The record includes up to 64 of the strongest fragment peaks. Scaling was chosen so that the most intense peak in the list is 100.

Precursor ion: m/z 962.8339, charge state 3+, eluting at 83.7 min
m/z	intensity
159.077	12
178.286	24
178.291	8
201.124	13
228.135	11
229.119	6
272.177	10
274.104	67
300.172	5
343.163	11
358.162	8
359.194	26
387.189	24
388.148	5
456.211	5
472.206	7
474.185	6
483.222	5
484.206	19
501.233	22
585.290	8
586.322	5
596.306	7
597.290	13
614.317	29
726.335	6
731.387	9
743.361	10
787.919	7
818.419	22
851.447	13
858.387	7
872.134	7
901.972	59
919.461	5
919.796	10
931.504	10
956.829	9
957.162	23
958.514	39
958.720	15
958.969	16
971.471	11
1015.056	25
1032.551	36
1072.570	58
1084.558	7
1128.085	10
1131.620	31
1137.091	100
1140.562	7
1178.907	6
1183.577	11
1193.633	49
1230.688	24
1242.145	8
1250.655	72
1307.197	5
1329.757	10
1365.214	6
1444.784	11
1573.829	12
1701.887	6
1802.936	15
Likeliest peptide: SADINLEDLITQEDVVVTLSHQGYVK
Certainty: 99%
Other candidates: nothing close
Mods: none | Elemental formula: C126H204N32O45 | Calculated mass: 2885.4658 Da | Error: +4.9 ppm | Backbone bonds with an ion: 19 of 25 | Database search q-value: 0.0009 | Protein match: DNA gyrase subunit A (gyrA, P0AES4) | Species: Escherichia coli | Measured neutral mass: 2885.480 Da | Peptide ends: one end was not made by the enzyme
Fragment assignments: 159.077 = b2 | 201.124 = internal VT | 228.135 = internal IN | 229.119 = internal DI | 274.104 = b3 | 343.163 = internal DIN | 358.162 = internal LED | 359.194 = a4 | 387.189 = b4 | 472.206 = internal NLED | 474.185 = internal TQED | 483.222 = b5-H2O | 484.206 = b5-NH3 | 501.233 = b5 | 586.322 = a6 | 596.306 = b6-H2O | 597.290 = b6-NH3 | 614.317 = b6 | 726.335 = b7-NH3 | 731.387 = y6 | 743.361 = b7 | 818.419 = y7 | 851.447 = y15²⁺ | 858.387 = b8 | 901.972 = y16²⁺ | 931.504 = y8 | 956.829 = parent-H2O³⁺ | 957.162 = parent-NH3³⁺ | 958.514 = y17²⁺ | 971.471 = b9 | 1015.056 = y18²⁺ | 1032.551 = y9 | 1072.570 = y19²⁺ | 1084.558 = b10 | 1128.085 = y20-H2O²⁺ | 1131.620 = y10 | 1137.091 = y20²⁺ | 1193.633 = y21²⁺ | 1230.688 = y11 | 1242.145 = y22-NH3²⁺ | 1250.655 = y22²⁺ | 1307.197 = y23²⁺ | 1329.757 = y12 | 1444.784 = y13 | 1573.829 = y14 | 1701.887 = y15 | 1802.936 = y16

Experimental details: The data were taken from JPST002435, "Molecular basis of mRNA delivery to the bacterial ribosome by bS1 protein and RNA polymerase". Organism: Escherichia coli. Experimental condition: fraction: peptide SEC fraction 7. For digestion, trypsin was used. These are HCD spectra acquired on Orbitrap Fusion Lumos.